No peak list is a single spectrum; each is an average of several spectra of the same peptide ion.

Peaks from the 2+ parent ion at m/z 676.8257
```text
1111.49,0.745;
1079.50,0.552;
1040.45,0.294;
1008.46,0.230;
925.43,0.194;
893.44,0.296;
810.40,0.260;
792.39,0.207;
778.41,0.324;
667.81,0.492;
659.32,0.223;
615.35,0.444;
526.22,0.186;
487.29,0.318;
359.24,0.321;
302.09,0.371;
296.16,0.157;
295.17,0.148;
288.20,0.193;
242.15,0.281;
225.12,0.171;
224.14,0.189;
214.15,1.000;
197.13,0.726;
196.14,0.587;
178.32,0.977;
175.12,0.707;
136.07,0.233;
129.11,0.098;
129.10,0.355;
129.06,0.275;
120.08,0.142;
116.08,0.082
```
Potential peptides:
* QIADDY(+31.99)QQALR, 99%
Molecular formula: C56H89N17O22
Monoisotopic mass: 1351.6368 Da
Matched intensity: 58%
Bonds covered: 9 of 10
Protein match: 6-phosphogluconate dehydrogenase, decarboxylating (gnd, P00350)
Residues: 395-405
Order not shown by the fragments: Q1-I2
Assignments: R immonium (129.11), Y immonium (136.07), y1 (175.12), a2 (214.15), b2-18 (224.14), b2-17 (225.12), b2 (242.15), y2 (288.20), b3-18 (295.17), b3-17 (296.16), internal ADD (302.09), y3 (359.24), y4 (487.29), b5-17 (526.22), y5 (615.35), precursor-18^2 (667.81), y6 (810.40), y7 (925.43), y8 (1040.45), y9 (1111.49)

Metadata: Sampled organism(s): Escherichia coli. Method used for fragmentation: HCD.